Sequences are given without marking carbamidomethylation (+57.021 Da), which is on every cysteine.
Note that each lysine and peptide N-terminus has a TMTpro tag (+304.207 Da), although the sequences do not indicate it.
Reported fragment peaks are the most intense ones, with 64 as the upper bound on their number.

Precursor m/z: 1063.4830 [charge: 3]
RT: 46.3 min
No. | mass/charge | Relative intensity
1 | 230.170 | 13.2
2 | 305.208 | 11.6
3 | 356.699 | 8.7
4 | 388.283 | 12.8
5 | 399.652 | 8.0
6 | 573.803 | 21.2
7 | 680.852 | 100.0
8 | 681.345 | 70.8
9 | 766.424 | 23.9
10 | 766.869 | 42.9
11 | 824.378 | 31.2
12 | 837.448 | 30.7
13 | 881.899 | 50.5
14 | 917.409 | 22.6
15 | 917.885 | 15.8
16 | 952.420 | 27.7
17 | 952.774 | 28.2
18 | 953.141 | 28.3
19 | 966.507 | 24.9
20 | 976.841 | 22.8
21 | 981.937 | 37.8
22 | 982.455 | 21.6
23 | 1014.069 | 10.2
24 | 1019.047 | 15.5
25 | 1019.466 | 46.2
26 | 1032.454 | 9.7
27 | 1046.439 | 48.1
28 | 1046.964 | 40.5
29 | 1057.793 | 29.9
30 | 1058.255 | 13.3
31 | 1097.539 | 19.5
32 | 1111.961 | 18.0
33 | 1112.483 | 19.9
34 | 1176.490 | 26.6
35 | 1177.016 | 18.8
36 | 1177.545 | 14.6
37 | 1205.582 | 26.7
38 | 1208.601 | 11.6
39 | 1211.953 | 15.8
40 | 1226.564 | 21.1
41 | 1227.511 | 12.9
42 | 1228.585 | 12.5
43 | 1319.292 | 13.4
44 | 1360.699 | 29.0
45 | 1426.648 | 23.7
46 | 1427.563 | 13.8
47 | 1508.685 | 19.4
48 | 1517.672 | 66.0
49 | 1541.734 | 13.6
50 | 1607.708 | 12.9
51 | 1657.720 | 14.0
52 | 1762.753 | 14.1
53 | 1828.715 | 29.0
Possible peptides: {"LERENAEVDGDDDAEEMEAKAED": "99%"}
Modified residues: only the fixed ones; Monoisotopic mass: 3187.4596 Da; Share of listed intensity explained: 46%; Bonds covered: 11 of 22; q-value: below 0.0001; Precursor neutral mass: 3187.427 Da; Stretches of unproven order: L1-E7, V8-D9, G10-D11, K20-D23
Interpreted peaks: 573.803 b7++, 680.852 b9++, 766.424 y4, 766.869 b11++, 824.378 b12++, 837.448 y5, 881.899 b13++, 917.409 b14++, 966.507 y6, 981.937 b15++, 1046.439 b16++, 1057.793 parent-NH3+++, 1097.539 y7, 1111.961 b17++, 1176.490 b18++, 1208.601 y8-H2O, 1226.564 y8, 1360.699 b9, 1426.648 y10

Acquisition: The study's record names Homo sapiens and Bos taurus. Sample details: strain: Expi293; material: cell line tryptic peptides; treatment: Tris quench. Protease: trypsin. These are HCD spectra acquired on Orbitrap Ascend.